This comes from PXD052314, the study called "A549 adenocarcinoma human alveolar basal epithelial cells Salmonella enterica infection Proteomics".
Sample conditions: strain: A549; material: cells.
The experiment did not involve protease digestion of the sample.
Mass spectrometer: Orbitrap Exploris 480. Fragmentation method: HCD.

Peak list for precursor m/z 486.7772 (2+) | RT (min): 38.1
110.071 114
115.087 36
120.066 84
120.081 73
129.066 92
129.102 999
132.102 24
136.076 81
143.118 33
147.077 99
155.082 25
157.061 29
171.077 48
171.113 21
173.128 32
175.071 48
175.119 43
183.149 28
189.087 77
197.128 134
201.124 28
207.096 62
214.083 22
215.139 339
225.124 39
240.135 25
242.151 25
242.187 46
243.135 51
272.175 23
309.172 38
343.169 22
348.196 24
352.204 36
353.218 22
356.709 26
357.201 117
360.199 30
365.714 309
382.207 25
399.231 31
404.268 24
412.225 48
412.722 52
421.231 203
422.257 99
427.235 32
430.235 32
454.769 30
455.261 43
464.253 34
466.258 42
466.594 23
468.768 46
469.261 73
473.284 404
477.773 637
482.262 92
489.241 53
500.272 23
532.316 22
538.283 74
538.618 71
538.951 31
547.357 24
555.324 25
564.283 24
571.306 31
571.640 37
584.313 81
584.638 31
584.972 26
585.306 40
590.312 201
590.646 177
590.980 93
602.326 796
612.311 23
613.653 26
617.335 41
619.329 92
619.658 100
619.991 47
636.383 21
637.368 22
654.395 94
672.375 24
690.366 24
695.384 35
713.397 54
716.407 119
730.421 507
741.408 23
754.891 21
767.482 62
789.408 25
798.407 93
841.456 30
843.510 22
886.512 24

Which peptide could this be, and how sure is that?
* ELKEGRQI [almost certain]

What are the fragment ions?
132.102 is y1 | 215.139 is a2 | 225.124 is b2-H2O | 242.151 is y2-H2O | 242.187 is internal LK | 243.135 is b2 | 348.196 is b6-H2O²⁺ | 353.218 is b3-H2O | 356.709 is y6-H2O²⁺ | 357.201 is b6²⁺ | 365.714 is y6²⁺ | 399.231 is y3-NH3 | 412.225 is b7-H2O²⁺ | 412.722 is b7-NH3²⁺ | 421.231 is b7²⁺ | 422.257 is y7²⁺ | 473.284 is y4 | 477.773 is prec-H2O²⁺ | 482.262 is b4-H2O | 500.272 is b4 | 584.313 is y5-H2O | 602.326 is y5 | 695.384 is b6-H2O | 713.397 is b6 | 730.421 is y6 | 841.456 is b7 | 843.510 is y7

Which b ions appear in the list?
b2, b4, b6 and b7.

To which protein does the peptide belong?
Proteasome subunit beta type-3 (PSMB3, P49720, Homo sapiens), residues 75 to 82.

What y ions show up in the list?
y1, y4, y5, y6 and y7.

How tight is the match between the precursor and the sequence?
The computed m/z is 486.7773; the error is therefore -0.2 ppm.